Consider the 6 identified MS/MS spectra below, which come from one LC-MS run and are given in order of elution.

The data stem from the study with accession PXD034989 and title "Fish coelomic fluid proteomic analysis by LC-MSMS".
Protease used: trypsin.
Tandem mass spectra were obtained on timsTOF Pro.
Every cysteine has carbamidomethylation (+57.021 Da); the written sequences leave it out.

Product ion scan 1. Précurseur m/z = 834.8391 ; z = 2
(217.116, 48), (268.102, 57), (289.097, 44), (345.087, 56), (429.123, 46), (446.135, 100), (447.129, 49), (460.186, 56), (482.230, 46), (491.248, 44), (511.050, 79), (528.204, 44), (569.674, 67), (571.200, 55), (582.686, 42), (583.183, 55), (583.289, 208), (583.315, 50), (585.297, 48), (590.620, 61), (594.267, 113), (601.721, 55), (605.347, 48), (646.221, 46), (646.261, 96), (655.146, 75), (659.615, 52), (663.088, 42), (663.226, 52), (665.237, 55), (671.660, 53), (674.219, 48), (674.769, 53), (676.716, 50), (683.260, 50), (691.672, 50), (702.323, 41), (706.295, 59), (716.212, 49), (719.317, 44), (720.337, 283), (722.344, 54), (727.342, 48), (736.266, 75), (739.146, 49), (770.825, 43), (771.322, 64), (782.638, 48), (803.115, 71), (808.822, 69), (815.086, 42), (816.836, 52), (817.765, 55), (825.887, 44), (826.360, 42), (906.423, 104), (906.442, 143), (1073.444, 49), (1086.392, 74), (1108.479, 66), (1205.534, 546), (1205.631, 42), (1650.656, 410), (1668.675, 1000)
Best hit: ESSCPSDWHTYGSR
Confidence: 90%
Peak labels: y(4) (482.230), y(5) (583.289), y(6) (720.337), y(7) (906.423), y(9) (1108.479), y(10) (1205.534), b(9) (1086.392), y(6)-H2O (702.323), y(10)-H2O++ (594.267), y(11)-NH3++ (674.769), b(4)-H2O (446.135), precursor (1668.675)

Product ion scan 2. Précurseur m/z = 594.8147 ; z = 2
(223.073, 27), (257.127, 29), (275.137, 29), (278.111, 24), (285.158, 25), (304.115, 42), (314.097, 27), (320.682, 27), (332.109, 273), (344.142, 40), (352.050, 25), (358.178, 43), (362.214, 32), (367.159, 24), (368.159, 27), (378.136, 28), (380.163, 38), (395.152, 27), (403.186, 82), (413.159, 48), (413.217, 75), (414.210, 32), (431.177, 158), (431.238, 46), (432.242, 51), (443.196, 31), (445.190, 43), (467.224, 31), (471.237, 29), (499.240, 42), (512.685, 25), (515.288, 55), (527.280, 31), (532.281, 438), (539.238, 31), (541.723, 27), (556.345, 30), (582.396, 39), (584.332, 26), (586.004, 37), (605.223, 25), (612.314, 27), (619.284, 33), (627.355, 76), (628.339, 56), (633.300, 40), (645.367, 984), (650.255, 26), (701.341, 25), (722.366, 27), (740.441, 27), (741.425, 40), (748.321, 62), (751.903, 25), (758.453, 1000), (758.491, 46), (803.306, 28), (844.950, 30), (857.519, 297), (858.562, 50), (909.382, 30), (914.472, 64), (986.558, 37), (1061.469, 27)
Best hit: SDEVILTQQR
Confidence: 99%
Peak labels: y(3) (431.238), y(4) (532.281), y(5) (645.367), y(6) (758.453), y(7) (857.519), y(8) (986.558), b(3) (332.109), b(4) (431.177), y(3)-NH3 (414.210), y(5)-H2O (627.355), y(5)-NH3 (628.339), y(6)-H2O (740.441), y(6)-NH3 (741.425), b(3)-H2O (314.097), b(4)-H2O (413.159), a(3) (304.115), int. DEV (344.142)

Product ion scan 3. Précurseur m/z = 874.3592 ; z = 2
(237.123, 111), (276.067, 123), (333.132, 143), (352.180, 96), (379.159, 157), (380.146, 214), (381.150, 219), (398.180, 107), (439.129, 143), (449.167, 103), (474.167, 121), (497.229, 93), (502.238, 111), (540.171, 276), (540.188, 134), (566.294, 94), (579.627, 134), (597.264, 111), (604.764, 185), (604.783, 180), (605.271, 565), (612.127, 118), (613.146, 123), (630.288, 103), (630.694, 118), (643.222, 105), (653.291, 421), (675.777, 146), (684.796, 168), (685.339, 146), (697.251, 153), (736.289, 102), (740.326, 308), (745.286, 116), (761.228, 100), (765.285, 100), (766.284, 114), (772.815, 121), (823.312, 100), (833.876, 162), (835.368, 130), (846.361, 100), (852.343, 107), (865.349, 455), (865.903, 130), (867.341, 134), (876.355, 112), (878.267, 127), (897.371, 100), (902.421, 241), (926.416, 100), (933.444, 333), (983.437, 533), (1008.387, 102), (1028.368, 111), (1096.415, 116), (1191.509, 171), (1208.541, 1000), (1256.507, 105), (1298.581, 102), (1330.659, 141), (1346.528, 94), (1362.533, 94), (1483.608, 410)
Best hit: YTDCPQGWSSYNNR
Confidence: 99%
Peak labels: y(5) (653.291), y(6) (740.326), y(7) (926.416), y(8) (983.437), y(10) (1208.541), y(10)++ (604.783), y(11)++ (684.796), y(12) (1483.608), b(3) (380.146), b(4) (540.171), b(6) (765.285), b(8) (1008.387), y(10)-NH3 (1191.509), y(11)-H2O++ (675.777), a(2) (237.123), precursor-H2O++ (865.349), int. DC (276.067), int. TDCP (474.167)

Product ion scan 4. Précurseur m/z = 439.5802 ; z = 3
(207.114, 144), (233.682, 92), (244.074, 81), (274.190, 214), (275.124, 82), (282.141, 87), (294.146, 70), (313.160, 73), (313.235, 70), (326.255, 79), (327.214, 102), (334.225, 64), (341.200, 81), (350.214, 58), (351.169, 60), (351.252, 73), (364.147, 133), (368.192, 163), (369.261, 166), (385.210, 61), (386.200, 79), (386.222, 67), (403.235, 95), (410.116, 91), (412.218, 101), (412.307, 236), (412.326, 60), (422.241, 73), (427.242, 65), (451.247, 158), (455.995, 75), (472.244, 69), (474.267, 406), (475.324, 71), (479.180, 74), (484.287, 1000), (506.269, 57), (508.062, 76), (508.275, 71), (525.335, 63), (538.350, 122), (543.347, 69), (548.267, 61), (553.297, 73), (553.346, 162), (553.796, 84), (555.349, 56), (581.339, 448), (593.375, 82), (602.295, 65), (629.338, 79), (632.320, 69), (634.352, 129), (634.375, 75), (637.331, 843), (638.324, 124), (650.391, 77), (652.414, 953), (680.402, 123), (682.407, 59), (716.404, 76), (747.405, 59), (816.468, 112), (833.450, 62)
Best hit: VLRDPVYAEVR
Confidence: 99%
Peak labels: y(2) (274.190), y(3) (403.235), y(4) (474.267), y(5) (637.331), y(7) (833.450), b(3) (369.261), b(4) (484.287), b(5) (581.339), b(6) (680.402), b(7)++ (422.241), y(3)-NH3 (386.200), b(3)-H2O (351.252), a(5) (553.346), a(6) (652.414)

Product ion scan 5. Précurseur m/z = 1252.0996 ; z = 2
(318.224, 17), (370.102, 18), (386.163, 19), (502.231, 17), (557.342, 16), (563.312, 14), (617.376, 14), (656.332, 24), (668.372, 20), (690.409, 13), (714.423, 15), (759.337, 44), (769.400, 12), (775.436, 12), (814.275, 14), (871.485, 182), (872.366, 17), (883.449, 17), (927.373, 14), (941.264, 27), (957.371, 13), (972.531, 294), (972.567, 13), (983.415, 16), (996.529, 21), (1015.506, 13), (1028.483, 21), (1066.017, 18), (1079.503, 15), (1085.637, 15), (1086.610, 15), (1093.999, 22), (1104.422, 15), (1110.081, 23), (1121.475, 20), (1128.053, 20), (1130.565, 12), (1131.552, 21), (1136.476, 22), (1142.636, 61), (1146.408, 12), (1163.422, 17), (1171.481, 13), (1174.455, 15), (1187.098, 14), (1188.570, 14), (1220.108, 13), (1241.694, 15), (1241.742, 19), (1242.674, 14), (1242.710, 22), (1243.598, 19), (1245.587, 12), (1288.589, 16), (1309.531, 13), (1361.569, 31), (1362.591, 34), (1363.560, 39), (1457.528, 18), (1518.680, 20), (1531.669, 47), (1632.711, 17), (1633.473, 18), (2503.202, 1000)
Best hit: MIQEQEDECVVGITPSADAIIGK
Confidence: 90%
Peak labels: y(9) (871.485), y(10) (972.531), y(11) (1085.637), y(12) (1142.636), y(13) (1241.694), y(20)++ (1066.017), b(4) (502.231), b(6) (759.337), b(9) (1163.422), b(11) (1361.569), b(13) (1531.669), b(14) (1632.711), y(12)-NH3++ (563.312), b(9)-NH3 (1146.408), precursor-NH3++ (1243.598), precursor (2503.202), int. QEQ (386.163)

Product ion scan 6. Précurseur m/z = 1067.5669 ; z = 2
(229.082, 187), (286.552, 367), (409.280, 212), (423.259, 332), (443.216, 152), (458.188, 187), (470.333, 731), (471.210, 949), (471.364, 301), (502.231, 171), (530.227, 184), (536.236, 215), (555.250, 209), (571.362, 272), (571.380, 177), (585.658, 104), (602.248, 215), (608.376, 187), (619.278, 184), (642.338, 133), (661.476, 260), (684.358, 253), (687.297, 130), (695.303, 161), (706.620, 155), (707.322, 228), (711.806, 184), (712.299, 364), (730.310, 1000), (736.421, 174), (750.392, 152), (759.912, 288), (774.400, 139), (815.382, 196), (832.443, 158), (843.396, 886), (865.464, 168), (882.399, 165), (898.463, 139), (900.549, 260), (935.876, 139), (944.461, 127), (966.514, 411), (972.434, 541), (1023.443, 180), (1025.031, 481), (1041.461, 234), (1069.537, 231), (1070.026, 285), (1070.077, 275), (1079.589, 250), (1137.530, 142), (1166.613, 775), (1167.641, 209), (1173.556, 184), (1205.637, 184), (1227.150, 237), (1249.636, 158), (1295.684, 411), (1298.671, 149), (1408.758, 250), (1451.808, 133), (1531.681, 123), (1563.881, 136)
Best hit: NDDLILFVEFEDLTPLIK
Confidence: 90%
Peak labels: y(4) (470.333), y(5) (571.380), b(4) (458.188), b(6) (684.358)